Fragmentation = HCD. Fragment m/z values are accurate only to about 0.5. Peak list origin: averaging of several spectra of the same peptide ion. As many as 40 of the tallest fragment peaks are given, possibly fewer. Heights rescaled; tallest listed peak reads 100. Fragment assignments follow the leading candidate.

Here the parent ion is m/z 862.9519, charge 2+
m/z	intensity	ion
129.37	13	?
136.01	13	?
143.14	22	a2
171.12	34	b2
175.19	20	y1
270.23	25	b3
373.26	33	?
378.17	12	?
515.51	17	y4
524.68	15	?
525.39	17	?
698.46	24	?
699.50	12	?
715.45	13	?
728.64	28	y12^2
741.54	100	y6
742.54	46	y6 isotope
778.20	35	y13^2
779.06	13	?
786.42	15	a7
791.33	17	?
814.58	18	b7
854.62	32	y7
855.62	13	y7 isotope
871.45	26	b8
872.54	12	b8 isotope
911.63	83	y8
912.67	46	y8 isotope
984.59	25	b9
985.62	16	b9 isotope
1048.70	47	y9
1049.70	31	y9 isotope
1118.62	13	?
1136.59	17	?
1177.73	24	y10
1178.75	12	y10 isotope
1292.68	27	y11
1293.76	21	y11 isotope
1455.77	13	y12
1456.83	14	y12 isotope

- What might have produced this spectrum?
  AVVYDEHGLPEQVLR
Match confidence: 0.99
Other contenders: none in contention